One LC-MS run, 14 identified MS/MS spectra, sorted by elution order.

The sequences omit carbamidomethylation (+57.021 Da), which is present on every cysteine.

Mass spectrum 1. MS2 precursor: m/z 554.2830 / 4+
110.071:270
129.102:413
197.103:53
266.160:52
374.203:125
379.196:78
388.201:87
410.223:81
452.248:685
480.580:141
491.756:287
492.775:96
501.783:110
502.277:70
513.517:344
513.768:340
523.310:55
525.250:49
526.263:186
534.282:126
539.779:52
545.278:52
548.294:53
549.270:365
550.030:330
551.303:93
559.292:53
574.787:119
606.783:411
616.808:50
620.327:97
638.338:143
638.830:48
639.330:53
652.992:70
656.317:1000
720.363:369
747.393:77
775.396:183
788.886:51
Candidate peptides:
1. TRHGVSHKVDDSSGSIGRRY 0.90
Peak labels: 491.76 is y9++, 549.27 is y10++, 606.78 is y11++, 656.32 is y12++, 720.36 is y13++, 480.58 is y13+++, 788.89 is y14++, 526.26 is y14+++, 652.99 is y18+++, 551.30 is b5, 638.34 is b6, 775.40 is b7, 388.20 is b7++, 452.25 is b8++, 501.78 is b9++, 559.29 is b10++, 616.81 is b11++, 534.28 is b5-NH3, 620.33 is b6-H2O, 379.20 is b7-H2O++, 492.78 is b9-H2O++, 523.31 is a5, 550.03 is prec-NH3++++, 266.16 is HK internal, 110.07 is H immonium

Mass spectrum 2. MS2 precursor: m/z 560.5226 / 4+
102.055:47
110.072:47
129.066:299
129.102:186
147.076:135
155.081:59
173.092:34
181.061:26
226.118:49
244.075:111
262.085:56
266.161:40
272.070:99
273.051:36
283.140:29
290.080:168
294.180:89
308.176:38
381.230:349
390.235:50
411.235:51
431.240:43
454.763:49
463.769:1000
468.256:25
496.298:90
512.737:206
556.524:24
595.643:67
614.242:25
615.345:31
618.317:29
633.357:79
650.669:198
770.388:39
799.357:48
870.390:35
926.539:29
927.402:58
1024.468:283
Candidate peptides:
1. ECPGAGKGPQTDDPRNKHKF 0.90
Peak labels: 294.18 is y2, 431.24 is y3, 926.54 is y7, 463.77 is y7++, 770.39 is y13++, 618.32 is y17+++, 650.67 is y18+++, 290.08 is b2, 272.07 is b2-H2O, 102.06 is a1, 262.09 is a2, 129.07 is GA internal, 155.08 is PG internal, 226.12 is PQ internal, 266.16 is KH internal, 283.14 is GPQ internal, 411.24 is KGPQ internal, 468.26 is PGAGKG internal, 496.30 is PRNK internal, 633.36 is PRNKH internal, 110.07 is H immonium

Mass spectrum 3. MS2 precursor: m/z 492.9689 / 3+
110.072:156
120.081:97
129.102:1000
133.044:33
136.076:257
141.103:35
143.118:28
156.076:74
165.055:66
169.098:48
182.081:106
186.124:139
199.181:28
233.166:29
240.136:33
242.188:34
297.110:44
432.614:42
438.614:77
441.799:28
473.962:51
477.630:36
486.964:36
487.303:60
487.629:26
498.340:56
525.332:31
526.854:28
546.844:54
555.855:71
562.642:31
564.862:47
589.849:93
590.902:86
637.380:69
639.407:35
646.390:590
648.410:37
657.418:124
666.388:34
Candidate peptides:
1. GKLERVKKLKDY 0.99
Peak labels: 182.08 is y1, 297.11 is y2, 666.39 is y5, 525.33 is y8++, 589.85 is y9++, 646.39 is y10++, 473.96 is y11+++, 186.12 is b2, 526.85 is b9++, 590.90 is b10++, 648.41 is b11++, 637.38 is y10-H2O++, 169.10 is b2-NH3, 141.10 is b3-H2O++, 639.41 is b11-H2O++, 486.96 is prec-H2O+++, 242.19 is KL internal, 136.08 is Y immonium, 487.30 is prec-H2O+++ iso1

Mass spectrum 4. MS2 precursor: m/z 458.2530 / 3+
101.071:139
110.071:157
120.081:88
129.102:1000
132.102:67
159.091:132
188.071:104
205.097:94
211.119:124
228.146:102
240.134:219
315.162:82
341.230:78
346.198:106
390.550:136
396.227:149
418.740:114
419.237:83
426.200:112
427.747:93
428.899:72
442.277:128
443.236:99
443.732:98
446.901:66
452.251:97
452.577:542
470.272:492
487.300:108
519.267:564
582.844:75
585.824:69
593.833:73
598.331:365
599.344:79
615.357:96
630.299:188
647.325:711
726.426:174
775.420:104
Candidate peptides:
1. ARLEQKQSRAW 0.99
Peak labels: 205.10 is y1, 519.27 is y4, 647.33 is y5, 775.42 is y6, 228.15 is b2, 341.23 is b3, 470.27 is b4, 598.33 is b5, 726.43 is b6, 427.75 is b7++, 630.30 is y5-NH3, 315.16 is y5-H2O++, 443.24 is y7-H2O++, 443.73 is y7-NH3++, 211.12 is b2-NH3, 418.74 is b7-H2O++, 419.24 is b7-NH3++, 442.28 is a4, 452.58 is prec-NH3+++, 101.07 is Q immonium, 159.09 is W immonium

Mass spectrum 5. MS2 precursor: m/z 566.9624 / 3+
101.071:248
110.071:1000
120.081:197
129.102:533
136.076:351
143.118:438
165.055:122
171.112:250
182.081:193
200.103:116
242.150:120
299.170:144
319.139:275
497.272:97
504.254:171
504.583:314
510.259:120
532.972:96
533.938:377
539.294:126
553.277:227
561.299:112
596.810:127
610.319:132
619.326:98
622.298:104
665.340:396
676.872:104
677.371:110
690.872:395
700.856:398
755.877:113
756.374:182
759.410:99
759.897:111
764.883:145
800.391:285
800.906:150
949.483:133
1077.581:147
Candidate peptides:
1. VAQAHDKPRYTLHY 0.99
Peak labels: 182.08 is y1, 319.14 is y2, 949.48 is y7, 1077.58 is y8, 539.29 is y8++, 596.81 is y9++, 665.34 is y10++, 700.86 is y11++, 764.88 is y12++, 510.26 is y12+++, 800.39 is y13++, 533.94 is y13+++, 171.11 is b2, 299.17 is b3, 622.30 is b6, 690.87 is b12++, 759.41 is b13++, 755.88 is y12-H2O++, 756.37 is y12-NH3++, 143.12 is a2, 200.10 is AQ internal, 101.07 is Q immonium, 110.07 is H immonium, 136.08 is Y immonium

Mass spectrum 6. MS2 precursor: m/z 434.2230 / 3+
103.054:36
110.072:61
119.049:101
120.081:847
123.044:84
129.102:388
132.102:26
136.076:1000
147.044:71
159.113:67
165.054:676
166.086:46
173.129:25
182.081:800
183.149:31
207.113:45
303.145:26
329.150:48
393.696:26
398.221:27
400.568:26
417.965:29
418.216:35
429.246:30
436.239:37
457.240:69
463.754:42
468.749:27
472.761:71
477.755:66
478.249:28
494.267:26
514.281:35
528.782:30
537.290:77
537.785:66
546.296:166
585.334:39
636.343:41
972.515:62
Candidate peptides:
1. KVNDKSVGGSFY 0.90
Peak labels: 182.08 is y1, 329.15 is y2, 457.24 is b4, 585.33 is b5, 972.52 is b10, 477.76 is b10-H2O++, 478.25 is b10-NH3++, 429.25 is a4, 120.08 is F immonium, 136.08 is Y immonium

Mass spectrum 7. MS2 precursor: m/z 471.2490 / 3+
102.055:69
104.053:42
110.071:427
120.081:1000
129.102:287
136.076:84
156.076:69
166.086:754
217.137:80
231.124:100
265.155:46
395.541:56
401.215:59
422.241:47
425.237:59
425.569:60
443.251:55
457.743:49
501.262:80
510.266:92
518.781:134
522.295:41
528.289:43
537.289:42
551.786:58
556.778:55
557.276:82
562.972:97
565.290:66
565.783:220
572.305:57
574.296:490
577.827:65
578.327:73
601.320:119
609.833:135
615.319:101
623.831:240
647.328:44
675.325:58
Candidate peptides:
1. KDRQKFSEQVF 0.90
Peak labels: 166.09 is y1, 265.16 is y2, 528.29 is b4, 510.27 is b8++, 574.30 is b9++, 623.83 is b10++, 501.26 is b8-H2O++, 565.29 is b9-H2O++, 565.78 is b9-NH3++, 615.32 is b10-NH3++, 102.06 is E immonium, 120.08 is F immonium

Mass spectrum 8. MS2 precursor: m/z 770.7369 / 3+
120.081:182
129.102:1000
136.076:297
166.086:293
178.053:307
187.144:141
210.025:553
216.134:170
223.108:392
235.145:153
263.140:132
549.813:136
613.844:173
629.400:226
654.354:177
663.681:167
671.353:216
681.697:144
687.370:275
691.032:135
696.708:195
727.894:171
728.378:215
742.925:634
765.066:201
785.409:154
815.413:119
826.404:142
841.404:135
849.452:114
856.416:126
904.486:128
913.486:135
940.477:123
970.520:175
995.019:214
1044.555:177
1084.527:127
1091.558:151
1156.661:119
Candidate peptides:
1. KSKLATPEDKQDIDKQYVGF 0.99
Peak labels: 166.09 is y1, 223.11 is y2, 856.42 is y7, 1084.53 is y9, 841.40 is y14++, 1091.56 is y19++, 216.13 is b2, 629.40 is b6, 970.52 is b9, 549.81 is b10++, 613.84 is b11++, 671.35 is b12++, 727.89 is b13++, 785.41 is b14++, 849.45 is b15++, 913.49 is b16++, 995.02 is b17++, 1044.56 is b18++, 904.49 is b16-H2O++, 765.07 is prec-NH3+++, 235.15 is YV-CO internal, 263.14 is YV internal, 120.08 is F immonium, 136.08 is Y immonium

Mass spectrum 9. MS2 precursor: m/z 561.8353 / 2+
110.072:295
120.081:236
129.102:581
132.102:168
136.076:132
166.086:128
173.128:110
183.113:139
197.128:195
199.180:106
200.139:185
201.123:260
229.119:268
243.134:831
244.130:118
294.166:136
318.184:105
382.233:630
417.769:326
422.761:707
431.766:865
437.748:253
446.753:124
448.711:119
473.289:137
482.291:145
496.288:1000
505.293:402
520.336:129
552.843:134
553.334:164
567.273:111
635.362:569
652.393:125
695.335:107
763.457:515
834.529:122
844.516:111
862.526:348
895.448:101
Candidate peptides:
1. HRLLDKVEL 0.99
Peak labels: 132.10 is y1, 294.17 is b2, 520.34 is b4, 635.36 is b5, 318.18 is b5++, 763.46 is b6, 382.23 is b6++, 862.53 is b7, 431.77 is b7++, 496.29 is b8++, 243.13 is y2-H2O, 844.52 is b7-H2O, 422.76 is b7-H2O++, 834.53 is a7, 201.12 is LD-CO internal, 229.12 is LD internal, 244.13 is DK internal, 110.07 is H immonium

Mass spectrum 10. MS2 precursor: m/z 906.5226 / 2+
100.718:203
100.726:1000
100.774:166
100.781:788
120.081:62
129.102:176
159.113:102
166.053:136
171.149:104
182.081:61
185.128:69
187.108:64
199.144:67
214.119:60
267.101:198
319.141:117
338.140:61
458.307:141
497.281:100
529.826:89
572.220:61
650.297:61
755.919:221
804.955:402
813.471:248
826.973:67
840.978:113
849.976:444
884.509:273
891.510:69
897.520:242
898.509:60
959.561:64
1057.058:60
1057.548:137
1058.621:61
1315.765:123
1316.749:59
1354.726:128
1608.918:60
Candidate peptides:
1. SVPGRGTVVTGTLERGIL 0.90
Peak labels: 458.31 is y4, 959.56 is y9, 1058.62 is y10, 1315.77 is y13, 813.47 is y16++, 187.11 is b2, 497.28 is b5, 1354.73 is b14, 755.92 is b15++, 840.98 is b17++, 1608.92 is y16-NH3, 804.96 is y16-NH3++, 159.11 is a2, 897.52 is prec-H2O++

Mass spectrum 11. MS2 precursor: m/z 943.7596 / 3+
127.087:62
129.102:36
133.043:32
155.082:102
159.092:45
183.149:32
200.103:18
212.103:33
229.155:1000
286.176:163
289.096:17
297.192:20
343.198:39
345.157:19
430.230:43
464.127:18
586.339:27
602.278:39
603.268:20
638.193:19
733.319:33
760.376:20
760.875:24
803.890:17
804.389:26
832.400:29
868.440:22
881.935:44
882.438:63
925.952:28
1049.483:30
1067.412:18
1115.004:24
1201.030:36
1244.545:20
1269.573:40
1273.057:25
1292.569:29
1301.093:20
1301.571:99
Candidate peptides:
1. WGTKIKDAM(ox)ICAGASGVSSCMGDSGGPL 0.90
Peak labels: 229.16 is y2, 286.18 is y3, 343.20 is y4, 430.23 is y5, 602.28 is y7, 733.32 is y8, 1067.41 is y11, 345.16 is b3, 586.34 is b5, 760.38 is b14++, 803.89 is b15++, 832.40 is b16++, 881.94 is b17++, 127.09 is GP-CO internal, 155.08 is GP internal, 200.10 is AGA internal, 212.10 is GGP internal, 289.10 is CAG internal, 464.13 is CMGD internal, 133.04 is C(cam) immonium, 159.09 is W immonium, 760.88 is b14++ iso1, 804.39 is b15++ iso1, 882.44 is b17++ iso1

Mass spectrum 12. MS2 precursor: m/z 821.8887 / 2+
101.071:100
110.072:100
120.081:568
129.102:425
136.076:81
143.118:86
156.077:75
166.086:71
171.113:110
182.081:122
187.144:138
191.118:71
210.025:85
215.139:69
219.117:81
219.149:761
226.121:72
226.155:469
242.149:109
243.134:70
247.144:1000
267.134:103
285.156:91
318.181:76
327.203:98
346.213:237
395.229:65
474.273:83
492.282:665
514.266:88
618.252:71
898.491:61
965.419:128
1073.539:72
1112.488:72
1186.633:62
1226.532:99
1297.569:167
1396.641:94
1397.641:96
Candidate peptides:
1. VFVANFDENDPKTF 0.99
Peak labels: 166.09 is y1, 267.13 is y2, 395.23 is y3, 492.28 is y4, 965.42 is y8, 1112.49 is y9, 1226.53 is y10, 1297.57 is y11, 1396.64 is y12, 247.14 is b2, 346.21 is b3, 474.27 is y4-H2O, 514.27 is b5-NH3, 219.15 is a2, 143.12 is VA-CO internal, 171.11 is VA internal, 226.16 is PK internal, 285.16 is VAN internal, 318.18 is FVA internal, 327.20 is PKT internal, 120.08 is F immonium, 1397.64 is y12 iso1

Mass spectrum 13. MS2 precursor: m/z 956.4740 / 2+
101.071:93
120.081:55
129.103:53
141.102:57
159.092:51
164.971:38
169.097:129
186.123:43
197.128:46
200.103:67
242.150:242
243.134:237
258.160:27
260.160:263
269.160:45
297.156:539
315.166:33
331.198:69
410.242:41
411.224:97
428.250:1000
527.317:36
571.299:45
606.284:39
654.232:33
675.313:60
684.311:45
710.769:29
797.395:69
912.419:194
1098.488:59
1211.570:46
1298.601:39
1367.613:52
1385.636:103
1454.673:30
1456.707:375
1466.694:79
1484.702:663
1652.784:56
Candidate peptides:
1. WVERPEDGELSSVPAQL 0.99
Peak labels: 260.16 is y2, 331.20 is y3, 428.25 is y4, 527.32 is y5, 571.30 is b4, 797.40 is b6, 912.42 is b7, 1098.49 is b9, 1211.57 is b10, 606.28 is b10++, 1298.60 is b11, 1385.64 is b12, 1484.70 is b13, 1652.78 is b15, 242.15 is y2-H2O, 243.13 is y2-NH3, 410.24 is y4-H2O, 411.22 is y4-NH3, 1367.61 is b12-H2O, 684.31 is b12-H2O++, 1466.69 is b13-H2O, 258.16 is a2, 1456.71 is a13, 141.10 is PA-CO internal, 169.10 is PA internal, 197.13 is VP internal, 200.10 is AQ internal, 297.16 is PAQ internal, 101.07 is Q immonium, 159.09 is W immonium

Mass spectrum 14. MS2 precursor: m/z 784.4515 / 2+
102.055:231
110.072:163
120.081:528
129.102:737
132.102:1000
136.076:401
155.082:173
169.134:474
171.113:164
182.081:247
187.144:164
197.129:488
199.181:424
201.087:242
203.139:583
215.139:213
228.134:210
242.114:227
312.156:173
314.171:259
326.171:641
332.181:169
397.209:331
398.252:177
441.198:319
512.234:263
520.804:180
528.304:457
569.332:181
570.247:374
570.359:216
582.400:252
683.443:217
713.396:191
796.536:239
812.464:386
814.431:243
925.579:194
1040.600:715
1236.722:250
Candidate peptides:
1. LIKNLTIEDPVEAL 0.99
Peak labels: 132.10 is y1, 203.14 is y2, 332.18 is y3, 528.30 is y5, 582.40 is b5, 683.44 is b6, 796.54 is b7, 925.58 is b8, 1040.60 is b9, 520.80 is b9++, 569.33 is b10++, 1236.72 is b11, 314.17 is y3-H2O, 199.18 is a2, 312.16 is DPV internal, 326.17 is PVE internal, 397.21 is PVEA internal, 441.20 is EDPV internal, 102.06 is E immonium

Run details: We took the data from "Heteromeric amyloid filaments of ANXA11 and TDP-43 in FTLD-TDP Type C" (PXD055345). The material is from Homo sapiens. Conditions of this sample: material: prefrontal cortex, sarkosyl-insoluble filament extract; clinical group: FTLD-TDP type C; extract: sarkosyl-insoluble, chymotrypsin digest; fraction: 3. Proteolysis was carried out with chymotrypsin. The peptide ions were fragmented by HCD; the mass spectrometer was Q Exactive Plus.